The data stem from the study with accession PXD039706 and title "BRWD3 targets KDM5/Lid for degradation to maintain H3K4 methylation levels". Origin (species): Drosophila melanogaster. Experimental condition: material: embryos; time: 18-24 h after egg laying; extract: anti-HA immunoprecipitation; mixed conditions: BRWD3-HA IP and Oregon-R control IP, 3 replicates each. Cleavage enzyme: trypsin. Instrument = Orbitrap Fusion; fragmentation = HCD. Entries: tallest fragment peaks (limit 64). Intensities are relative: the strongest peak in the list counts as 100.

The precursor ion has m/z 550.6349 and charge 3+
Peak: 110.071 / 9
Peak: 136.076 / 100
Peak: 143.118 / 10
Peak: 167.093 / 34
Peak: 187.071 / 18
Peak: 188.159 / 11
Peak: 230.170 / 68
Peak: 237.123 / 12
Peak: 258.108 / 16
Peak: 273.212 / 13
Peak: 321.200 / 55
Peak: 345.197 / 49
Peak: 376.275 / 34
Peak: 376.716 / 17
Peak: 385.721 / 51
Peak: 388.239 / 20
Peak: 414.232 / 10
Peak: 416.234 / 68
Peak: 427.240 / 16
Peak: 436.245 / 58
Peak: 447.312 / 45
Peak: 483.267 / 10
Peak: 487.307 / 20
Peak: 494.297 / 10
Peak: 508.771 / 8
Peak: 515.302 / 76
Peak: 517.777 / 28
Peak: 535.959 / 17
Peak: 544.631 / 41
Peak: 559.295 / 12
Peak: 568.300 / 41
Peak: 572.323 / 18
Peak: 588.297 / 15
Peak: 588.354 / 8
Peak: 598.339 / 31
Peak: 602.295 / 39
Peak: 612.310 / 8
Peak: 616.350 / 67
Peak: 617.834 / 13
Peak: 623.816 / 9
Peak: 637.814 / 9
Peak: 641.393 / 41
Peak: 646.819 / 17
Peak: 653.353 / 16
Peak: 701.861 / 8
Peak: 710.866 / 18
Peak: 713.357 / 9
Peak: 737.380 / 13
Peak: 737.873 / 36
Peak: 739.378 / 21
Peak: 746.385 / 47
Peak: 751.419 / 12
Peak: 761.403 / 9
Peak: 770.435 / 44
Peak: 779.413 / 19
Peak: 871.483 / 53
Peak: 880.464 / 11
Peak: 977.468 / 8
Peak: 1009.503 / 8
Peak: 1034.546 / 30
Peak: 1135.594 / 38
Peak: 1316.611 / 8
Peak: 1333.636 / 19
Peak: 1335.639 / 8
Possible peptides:
1. [+229.1629]-DAVTYTEH[+57.0215]AK[+229.1629] 90%
Elemental formula: C67[13C]8H118N16[15N]2O23
Calculated mass: 1648.8826 Da
Precursor error: +0.1 ppm
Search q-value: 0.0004
Protein's organism: Drosophila melanogaster
Precursor neutral mass: 1648.883 Da
Order taken from the database: none
Peaks accounted for:
Peak: 110.071 / 9 [immonium H]
Peak: 136.076 / 100 [immonium Y]
Peak: 143.118 / 10 [unknown]
Peak: 167.093 / 34 [unknown]
Peak: 187.071 / 18 [unknown]
Peak: 188.159 / 11 [unknown]
Peak: 230.170 / 68 [tag ion]
Peak: 237.123 / 12 [unknown]
Peak: 258.108 / 16 [unknown]
Peak: 273.212 / 13 [unknown]
Peak: 321.200 / 55 [y3++]
Peak: 345.197 / 49 [b1]
Peak: 376.275 / 34 [y1]
Peak: 376.716 / 17 [y4-H2O++]
Peak: 385.721 / 51 [y4++]
Peak: 388.239 / 20 [a2]
Peak: 414.232 / 10 [unknown]
Peak: 416.234 / 68 [b2]
Peak: 427.240 / 16 [y5-H2O++]
Peak: 436.245 / 58 [y5++]
Peak: 447.312 / 45 [y2]
Peak: 483.267 / 10 [unknown]
Peak: 487.307 / 20 [a3]
Peak: 494.297 / 10 [unknown]
Peak: 508.771 / 8 [y6-H2O++]
Peak: 515.302 / 76 [b3]
Peak: 517.777 / 28 [y6++]
Peak: 535.959 / 17 [unknown]
Peak: 544.631 / 41 [precursor-H2O+++]
Peak: 559.295 / 12 [y7-H2O++]
Peak: 568.300 / 41 [y7++]
Peak: 572.323 / 18 [unknown]
Peak: 588.297 / 15 [unknown]
Peak: 588.354 / 8 [a4]
Peak: 598.339 / 31 [b4-H2O]
Peak: 602.295 / 39 [b8++]
Peak: 612.310 / 8 [unknown]
Peak: 616.350 / 67 [b4]
Peak: 617.834 / 13 [y8++]
Peak: 623.816 / 9 [unknown]
Peak: 637.814 / 9 [b9++]
Peak: 641.393 / 41 [y3]
Peak: 646.819 / 17 [unknown]
Peak: 653.353 / 16 [y9++]
Peak: 701.861 / 8 [unknown]
Peak: 710.866 / 18 [unknown]
Peak: 713.357 / 9 [unknown]
Peak: 737.380 / 13 [unknown]
Peak: 737.873 / 36 [unknown]
Peak: 739.378 / 21 [unknown]
Peak: 746.385 / 47 [unknown]
Peak: 751.419 / 12 [a5]
Peak: 761.403 / 9 [b5-H2O]
Peak: 770.435 / 44 [y4]
Peak: 779.413 / 19 [b5]
Peak: 871.483 / 53 [y5]
Peak: 880.464 / 11 [b6]
Peak: 977.468 / 8 [unknown]
Peak: 1009.503 / 8 [b7]
Peak: 1034.546 / 30 [y6]
Peak: 1135.594 / 38 [y7]
Peak: 1316.611 / 8 [unknown]
Peak: 1333.636 / 19 [unknown]
Peak: 1335.639 / 8 [unknown]